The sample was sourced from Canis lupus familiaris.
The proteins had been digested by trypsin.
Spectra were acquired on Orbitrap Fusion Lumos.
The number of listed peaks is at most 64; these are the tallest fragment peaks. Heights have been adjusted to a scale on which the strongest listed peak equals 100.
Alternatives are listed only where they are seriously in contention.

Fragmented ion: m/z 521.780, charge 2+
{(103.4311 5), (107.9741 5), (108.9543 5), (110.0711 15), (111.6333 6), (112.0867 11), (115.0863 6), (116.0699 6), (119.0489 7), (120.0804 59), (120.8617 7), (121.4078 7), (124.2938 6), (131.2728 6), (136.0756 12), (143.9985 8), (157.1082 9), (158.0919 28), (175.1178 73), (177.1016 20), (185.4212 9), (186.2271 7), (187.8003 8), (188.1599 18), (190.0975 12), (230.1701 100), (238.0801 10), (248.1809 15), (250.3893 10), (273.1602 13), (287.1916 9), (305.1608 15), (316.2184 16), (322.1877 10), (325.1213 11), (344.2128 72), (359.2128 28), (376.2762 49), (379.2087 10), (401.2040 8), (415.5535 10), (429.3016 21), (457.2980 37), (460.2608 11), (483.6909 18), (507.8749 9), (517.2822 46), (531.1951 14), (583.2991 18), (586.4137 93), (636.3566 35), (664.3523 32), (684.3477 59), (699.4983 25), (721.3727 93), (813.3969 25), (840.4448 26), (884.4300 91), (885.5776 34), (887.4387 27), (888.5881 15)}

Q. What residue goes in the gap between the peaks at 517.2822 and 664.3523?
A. It works out to 147.0701, which fits phenylalanine (F) (residue mass 147.0684).

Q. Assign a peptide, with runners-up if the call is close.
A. [+229.1629]-ETGFGFR 0.99

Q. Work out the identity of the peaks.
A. 230.1701 tag ion; 721.3727 b(5)+; 175.1178 y(1)+; 120.0804 imm(F); 684.3477 y(6)+; 517.2822 b(3)+; 636.3566 a(4)+; 664.3523 b(4)+; 359.2128 b(1)+; 158.0919 y(1)-NH3+; 583.2991 y(5)+; 305.1608 y(2)-NH3+; 112.0867 imm(R-NH3); 460.2608 b(2)+; 322.1877 y(2)+; 379.2087 y(3)+; 157.1082 y(1)-H2O+

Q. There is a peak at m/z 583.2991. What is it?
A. m/z 583.2991 is y(5)+: the last 5 residues (GFGFR), charge 1+.

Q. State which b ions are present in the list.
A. b1, b2, b3, b4 and b5.

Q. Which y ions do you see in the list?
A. y1, y2, y3, y5 and y6.